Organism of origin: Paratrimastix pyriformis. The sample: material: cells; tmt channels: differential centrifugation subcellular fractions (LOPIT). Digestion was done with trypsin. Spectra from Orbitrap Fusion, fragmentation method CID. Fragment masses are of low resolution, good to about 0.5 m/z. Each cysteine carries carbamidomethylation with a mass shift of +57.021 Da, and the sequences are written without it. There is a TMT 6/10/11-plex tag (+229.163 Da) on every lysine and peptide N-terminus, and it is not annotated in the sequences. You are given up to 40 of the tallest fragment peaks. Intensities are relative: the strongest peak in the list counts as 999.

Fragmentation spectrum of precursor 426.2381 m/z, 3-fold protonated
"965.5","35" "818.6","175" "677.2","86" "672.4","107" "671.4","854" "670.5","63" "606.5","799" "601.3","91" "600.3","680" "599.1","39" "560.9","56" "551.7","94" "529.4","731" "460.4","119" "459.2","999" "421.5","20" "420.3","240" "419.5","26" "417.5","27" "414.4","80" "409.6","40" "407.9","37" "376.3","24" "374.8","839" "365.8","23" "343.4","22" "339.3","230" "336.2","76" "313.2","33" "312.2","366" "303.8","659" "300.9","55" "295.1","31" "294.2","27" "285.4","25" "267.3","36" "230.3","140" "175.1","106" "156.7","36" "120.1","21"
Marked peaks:
y1 175.1
y2 312.2
y2^2 156.7
y3 459.2
y3^2 230.3
y4 606.5
y4^2 303.8
y5 677.2
y5^2 339.3
y6^2 374.8
b1 343.4
b2 414.4
b3 529.4
b4 600.3
b4^2 300.9
b5 671.4
b5^2 336.2
b6 818.6
b7 965.5
b8^2 551.7
y2-H2O 294.2
precursor-H2O^3 420.3
F immonium 120.1
y3+i 460.4
b4+i 601.3
b5+i 672.4
Proposed sequence: IADAAFFHR
Posterior probability: 0.99
Could also be: none
Modified residues: only the fixed ones; Molecular formula: C57[13C]4H90N15[15N]O14; Monoisotopic mass: 1275.6927 Da; Error: -0.2 ppm; Intensity explained: 94%; Bond coverage: 8 of 8; Organism: Paratrimastix pyriformis; Precursor neutral mass: 1275.692 Da; Order not shown by the fragments: none